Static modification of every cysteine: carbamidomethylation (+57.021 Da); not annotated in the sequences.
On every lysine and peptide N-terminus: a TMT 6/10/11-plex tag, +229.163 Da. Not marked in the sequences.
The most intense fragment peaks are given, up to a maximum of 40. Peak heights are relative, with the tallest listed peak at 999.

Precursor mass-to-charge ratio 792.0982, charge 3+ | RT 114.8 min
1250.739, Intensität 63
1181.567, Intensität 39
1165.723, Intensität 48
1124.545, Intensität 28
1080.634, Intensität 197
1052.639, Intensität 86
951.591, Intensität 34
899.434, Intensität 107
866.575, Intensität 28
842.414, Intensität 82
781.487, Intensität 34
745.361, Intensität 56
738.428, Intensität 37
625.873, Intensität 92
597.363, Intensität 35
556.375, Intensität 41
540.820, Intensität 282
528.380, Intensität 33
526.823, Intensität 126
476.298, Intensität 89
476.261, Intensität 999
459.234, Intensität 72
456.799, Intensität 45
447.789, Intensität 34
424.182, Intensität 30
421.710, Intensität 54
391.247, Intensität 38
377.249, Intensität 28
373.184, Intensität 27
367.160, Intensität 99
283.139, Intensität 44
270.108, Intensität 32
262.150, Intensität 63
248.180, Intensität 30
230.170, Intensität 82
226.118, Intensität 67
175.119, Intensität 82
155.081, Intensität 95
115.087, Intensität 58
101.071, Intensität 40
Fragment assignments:
175.12  y1
476.26  y4
745.36  y7
373.18  y7^2
842.41  y8
421.71  y8^2
899.43  y9
1124.55  y11
1181.57  y12
556.38  b3
781.49  b6
391.25  b6^2
447.79  b7^2
951.59  b8
476.30  b8^2
1080.63  b9
540.82  b9^2
597.36  b10^2
1250.74  b11
625.87  b11^2
738.43  b13^2
459.23  y4-NH3
528.38  a3
1052.64  a9
155.08  PG internal
226.12  PQ internal
270.11  PGD internal
283.14  GPQ internal
367.16  PPGD internal
424.18  PGDPG internal
101.07  Imm-Q
230.17  whole tag
Best match: RGLPGALGEIGPQGPPGDPGFR
Est. probability: 99%
Monoisotopic mass: 2373.2756 Da
Error: -1.2 ppm
Bonds covered: 12 of 21
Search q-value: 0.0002
From protein: Collagen alpha-2(IV) chain (Col4a2, P08122)
Observed mass: 2373.273 Da
Stretches of unproven order: R1-L3, P4-A6, P12-Q13, P16-D18, P19-F21

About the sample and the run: The sample under study is from Mus musculus. Digestion of the proteins employed trypsin. Spectra were acquired by HCD fragmentation; the instrument was Q Exactive.